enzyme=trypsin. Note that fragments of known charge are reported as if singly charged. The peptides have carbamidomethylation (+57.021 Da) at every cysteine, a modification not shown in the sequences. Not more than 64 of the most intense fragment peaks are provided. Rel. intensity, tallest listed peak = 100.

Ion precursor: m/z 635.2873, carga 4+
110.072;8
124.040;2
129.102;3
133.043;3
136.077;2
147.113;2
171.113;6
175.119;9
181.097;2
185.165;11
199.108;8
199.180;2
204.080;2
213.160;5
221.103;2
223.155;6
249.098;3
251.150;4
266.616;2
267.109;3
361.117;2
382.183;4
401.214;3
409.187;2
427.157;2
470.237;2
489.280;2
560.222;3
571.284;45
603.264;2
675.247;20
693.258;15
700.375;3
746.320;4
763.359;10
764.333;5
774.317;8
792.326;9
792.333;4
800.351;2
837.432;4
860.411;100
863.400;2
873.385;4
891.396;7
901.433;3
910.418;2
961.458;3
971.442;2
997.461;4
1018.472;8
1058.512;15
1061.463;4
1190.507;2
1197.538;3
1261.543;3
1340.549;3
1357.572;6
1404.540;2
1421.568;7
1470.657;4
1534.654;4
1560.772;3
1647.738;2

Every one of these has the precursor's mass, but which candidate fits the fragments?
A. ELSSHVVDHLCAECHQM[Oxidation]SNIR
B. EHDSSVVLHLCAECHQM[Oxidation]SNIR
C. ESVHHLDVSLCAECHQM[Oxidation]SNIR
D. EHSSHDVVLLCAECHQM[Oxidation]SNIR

Answer: D (EHSSHDVVLLCAECHQM[Oxidation]SNIR).

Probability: 0.99
Peak assignments:
ion	m/z
y1	175.119
y4	489.280
y7	901.433
y8	1061.463
y9	1190.507
y10	1261.543
y11	1421.568
y12	1534.654
y13	1647.738
b2	267.109
b6	693.258
b7	792.326
b8	891.396
y6-64	700.375
y7-64	837.432
y8-64	997.461
y10-64	1197.538
y11-64	1357.572
y11-17	1404.540
y12-64	1470.657
b2-18	249.098
b5-18	560.222
b6-18	675.247
b7-18	774.317
b8-18	873.385
a7	764.333
a8	863.400
internal CAE	361.117
internal SSHD	427.157
H immonium	110.072
C(cam) immonium	133.043